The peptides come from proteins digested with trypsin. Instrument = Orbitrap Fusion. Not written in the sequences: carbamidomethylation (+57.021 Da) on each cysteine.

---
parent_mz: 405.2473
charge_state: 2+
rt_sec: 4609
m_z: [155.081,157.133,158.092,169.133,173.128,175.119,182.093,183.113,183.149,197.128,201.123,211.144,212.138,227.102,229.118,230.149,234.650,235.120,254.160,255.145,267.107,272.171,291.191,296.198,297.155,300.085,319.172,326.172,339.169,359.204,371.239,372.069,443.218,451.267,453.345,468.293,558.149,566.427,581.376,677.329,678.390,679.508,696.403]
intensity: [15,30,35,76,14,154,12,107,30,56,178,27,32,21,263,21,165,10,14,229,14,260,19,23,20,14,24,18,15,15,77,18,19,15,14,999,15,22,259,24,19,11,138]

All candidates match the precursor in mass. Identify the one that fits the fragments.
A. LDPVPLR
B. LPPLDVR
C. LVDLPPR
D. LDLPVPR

Option D, LDLPVPR.

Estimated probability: 99%
Assignments: 158.092 = y1-NH3, 169.133 = int PV-CO, 175.119 = y1, 183.149 = int LP-CO, 197.128 = int PV, 201.123 = a2, 211.144 = int LP, 229.118 = b2, 234.650 = y4^2+, 254.160 = y2-H2O, 255.145 = y2-NH3, 272.171 = y2, 291.191 = y5^2+, 326.172 = int DLP, 371.239 = y3, 451.267 = y4-NH3, 468.293 = y4, 581.376 = y5, 678.390 = y6-H2O, 696.403 = y6